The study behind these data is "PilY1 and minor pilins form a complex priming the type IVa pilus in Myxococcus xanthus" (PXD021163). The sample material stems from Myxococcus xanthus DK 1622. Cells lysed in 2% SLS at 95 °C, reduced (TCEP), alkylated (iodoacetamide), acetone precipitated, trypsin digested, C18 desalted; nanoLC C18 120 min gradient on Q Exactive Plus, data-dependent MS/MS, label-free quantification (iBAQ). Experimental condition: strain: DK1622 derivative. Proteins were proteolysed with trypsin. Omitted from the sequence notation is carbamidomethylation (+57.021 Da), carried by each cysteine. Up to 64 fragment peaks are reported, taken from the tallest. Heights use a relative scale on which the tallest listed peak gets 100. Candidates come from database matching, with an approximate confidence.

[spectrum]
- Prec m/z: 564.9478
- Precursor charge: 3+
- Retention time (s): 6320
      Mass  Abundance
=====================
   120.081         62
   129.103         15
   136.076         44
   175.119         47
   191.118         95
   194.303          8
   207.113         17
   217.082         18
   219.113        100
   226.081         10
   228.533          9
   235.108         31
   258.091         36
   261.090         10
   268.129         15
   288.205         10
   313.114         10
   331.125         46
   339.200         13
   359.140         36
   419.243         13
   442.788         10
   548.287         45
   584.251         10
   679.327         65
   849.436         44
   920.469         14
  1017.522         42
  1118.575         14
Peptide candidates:
1) AFVPCTPAGIMEMLR (very strong, 99%)
Mods: only the fixed ones | Calculated monoisotopic mass: 1691.8197 Da | Share of listed intensity explained: 74% | Backbone bonds with an ion: 10 of 14 | Source protein: Bifunctional protein FolD 1 (folD1, Q1DA76) | Organism: Myxococcus xanthus | Measured neutral mass: 1691.822 Da
Assigned peaks: 175.12 y(1); 288.21 y(2); 419.24 y(3); 548.29 y(4); 679.33 y(5); 849.44 y(7); 920.47 y(8); 1017.52 y(9); 1118.58 y(10); 219.11 b(2); 191.12 a(2); 258.09 int. PC; 261.09 int. ME; 339.20 int. PAGI; 359.14 int. PCT; 584.25 int. PCTPAG; 120.08 Imm-F